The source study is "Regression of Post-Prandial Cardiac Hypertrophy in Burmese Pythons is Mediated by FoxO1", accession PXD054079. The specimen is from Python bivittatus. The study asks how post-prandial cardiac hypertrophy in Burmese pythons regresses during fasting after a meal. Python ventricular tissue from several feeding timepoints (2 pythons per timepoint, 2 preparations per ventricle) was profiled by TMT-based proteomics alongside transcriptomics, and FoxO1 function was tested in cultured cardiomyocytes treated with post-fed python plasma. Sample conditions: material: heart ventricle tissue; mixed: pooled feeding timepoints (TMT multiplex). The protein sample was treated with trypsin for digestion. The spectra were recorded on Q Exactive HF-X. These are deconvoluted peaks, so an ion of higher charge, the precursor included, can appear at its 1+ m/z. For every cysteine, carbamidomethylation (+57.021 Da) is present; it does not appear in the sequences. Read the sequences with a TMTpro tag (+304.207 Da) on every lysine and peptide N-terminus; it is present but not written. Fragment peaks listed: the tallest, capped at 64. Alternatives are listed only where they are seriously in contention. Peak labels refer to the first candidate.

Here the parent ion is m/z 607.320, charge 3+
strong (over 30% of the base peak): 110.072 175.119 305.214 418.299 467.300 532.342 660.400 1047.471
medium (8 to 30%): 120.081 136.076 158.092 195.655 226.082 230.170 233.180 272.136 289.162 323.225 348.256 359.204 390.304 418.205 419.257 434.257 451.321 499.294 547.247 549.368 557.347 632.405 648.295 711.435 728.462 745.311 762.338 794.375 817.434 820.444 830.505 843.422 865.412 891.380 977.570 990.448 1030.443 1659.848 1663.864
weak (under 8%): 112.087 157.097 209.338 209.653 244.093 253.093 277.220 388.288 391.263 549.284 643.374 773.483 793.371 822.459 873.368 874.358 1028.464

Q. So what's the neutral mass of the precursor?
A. Applying (m/z − 1.00728) × 3 yields 1818.938 Da.

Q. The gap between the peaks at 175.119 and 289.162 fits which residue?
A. Gap 114.043: asparagine (N), residue mass 114.043.

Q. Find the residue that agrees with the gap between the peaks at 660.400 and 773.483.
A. With a residue mass of 113.084, leucine or isoleucine (L/I) matches the gap of 113.083.

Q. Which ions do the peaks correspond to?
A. 112.087 -> imm R-NH3; 157.097 -> internal-GV; 158.092 -> y1-NH3; 175.119 -> y1; 226.082 -> internal-EN-H2O; 244.093 -> internal-EN; 272.136 -> y2-NH3; 289.162 -> y2; 305.214 -> cleaved tag; 390.304 -> a1; 418.205 -> y3; 418.299 -> b1; 532.342 -> b2; 547.247 -> y4; 632.405 -> a3; 643.374 -> b3-NH3; 648.295 -> y5; 660.400 -> b3; 745.311 -> y6-NH3; 762.338 -> y6; 773.483 -> b4; 830.505 -> b5; 873.368 -> y7-H2O; 874.358 -> y7-NH3; 891.380 -> y7; 990.448 -> y8; 1030.443 -> y9-NH3; 1047.471 -> y9

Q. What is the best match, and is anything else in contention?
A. LNQIGVENTEENR
Match confidence: 99%

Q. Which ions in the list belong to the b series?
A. b1, b2, b3, b4 and b5.

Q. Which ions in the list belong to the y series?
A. y1, y2, y3, y4, y5, y6, y7, y8 and y9.

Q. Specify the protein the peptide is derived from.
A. Fructose-bisphosphate aldolase (ALDOC, A0A9F2RCU9), residues 53 to 65.

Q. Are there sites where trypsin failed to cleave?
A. Zero.